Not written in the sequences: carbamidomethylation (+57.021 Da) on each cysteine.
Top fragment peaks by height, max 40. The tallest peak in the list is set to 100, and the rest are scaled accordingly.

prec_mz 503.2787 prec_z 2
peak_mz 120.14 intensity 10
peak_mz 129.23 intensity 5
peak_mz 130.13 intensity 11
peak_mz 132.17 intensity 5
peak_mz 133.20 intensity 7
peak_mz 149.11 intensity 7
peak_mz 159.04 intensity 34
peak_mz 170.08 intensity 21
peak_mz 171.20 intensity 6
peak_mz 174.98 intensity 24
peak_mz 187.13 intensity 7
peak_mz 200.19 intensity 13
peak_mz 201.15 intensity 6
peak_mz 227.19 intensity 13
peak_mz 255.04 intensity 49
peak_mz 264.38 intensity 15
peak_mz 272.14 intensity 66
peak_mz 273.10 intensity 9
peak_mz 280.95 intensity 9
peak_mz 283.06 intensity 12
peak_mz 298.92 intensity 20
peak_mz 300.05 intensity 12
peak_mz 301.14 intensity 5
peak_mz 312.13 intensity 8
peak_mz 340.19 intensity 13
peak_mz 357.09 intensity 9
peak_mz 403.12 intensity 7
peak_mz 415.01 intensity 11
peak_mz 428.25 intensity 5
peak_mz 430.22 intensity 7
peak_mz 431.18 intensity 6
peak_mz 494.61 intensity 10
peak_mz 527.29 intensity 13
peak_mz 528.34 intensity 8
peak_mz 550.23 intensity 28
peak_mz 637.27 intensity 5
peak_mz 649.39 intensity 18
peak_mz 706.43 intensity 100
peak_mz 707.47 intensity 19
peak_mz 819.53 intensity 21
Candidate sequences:
#1 WLGVFLDR - 99%
PTMs: none; Elemental formula: C49H72N12O11; Mass error: -1.5 ppm; Measured neutral mass: 1004.543 Da
What each peak is: 174.98 y1 +R | 403.12 y3 +LD | 550.23 y4 +F | 649.39 y5 +V | 706.43 y6 +G | 819.53 y7 +L | 357.09 b3 +WLG | 272.14 a2 | 428.25 a4 | 120.14 imm. F | 707.47 y6 iso1

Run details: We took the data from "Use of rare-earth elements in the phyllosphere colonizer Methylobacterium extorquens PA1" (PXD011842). The sample originates from Methylorubrum extorquens PA1. Recorded for this sample: strain: PA1; material: bacterial cells. Digested with trypsin. Acquisition details: instrument Orbitrap Fusion, fragmentation HCD. MS2 resolution: low (0.5 m/z tolerance).